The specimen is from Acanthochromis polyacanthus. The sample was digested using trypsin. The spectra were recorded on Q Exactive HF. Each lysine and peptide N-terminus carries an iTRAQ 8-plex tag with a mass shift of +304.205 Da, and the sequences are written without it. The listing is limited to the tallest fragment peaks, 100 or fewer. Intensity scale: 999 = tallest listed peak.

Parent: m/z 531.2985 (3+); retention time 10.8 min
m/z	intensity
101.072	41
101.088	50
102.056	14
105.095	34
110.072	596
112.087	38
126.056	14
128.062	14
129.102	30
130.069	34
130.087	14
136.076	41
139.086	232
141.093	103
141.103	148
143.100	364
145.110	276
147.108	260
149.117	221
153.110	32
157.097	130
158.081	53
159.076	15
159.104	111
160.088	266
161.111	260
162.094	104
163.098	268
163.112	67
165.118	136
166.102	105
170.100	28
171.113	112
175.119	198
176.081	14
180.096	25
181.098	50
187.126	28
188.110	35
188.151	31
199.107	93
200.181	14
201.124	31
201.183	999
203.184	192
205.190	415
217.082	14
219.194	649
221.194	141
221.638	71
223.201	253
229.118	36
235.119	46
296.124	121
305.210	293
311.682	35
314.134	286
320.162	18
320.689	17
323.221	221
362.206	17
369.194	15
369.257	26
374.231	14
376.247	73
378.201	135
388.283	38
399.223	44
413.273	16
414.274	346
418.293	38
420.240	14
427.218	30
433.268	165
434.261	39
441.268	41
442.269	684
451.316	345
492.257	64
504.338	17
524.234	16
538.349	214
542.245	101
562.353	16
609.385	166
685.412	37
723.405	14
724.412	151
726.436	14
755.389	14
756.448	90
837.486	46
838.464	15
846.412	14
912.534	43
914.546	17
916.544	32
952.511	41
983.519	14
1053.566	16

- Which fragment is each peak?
  451.316  y1+ +K
538.349  y2+ +S
609.385  y3+ +A
724.412  y4+ +D
837.486  y5+ +L
952.511  y6+ +D
1053.566  y7+ +T
442.269  b1+ +H
221.638  b1++
320.689  b3++ +PT
755.389  b4+ +D
378.201  b4++
983.519  b6+ +LD
492.257  b6++
311.682  b3-H2O++
369.194  b4-H2O++
414.274  a1+
296.124  internal PTD-H2O
314.134  internal PTD
427.218  internal PTDL
542.245  internal PTDLD
110.072  imm H
305.210  whole tag

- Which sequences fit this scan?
  HPTDLDASK (0.99)

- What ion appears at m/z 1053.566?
  For m/z 1053.566, the assignment is y7+: the last 7 residues (TDLDASK), charge 1+.

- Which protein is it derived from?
  Creatine kinase S-type, mitochondrial (A0A3Q1F4X9), residues 140 to 148; it is shared, with other genes numbering 3.

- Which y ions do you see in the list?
  y1, y2, y3, y4, y5, y6 and y7.

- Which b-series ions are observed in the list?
  b1, b3, b4 and b6.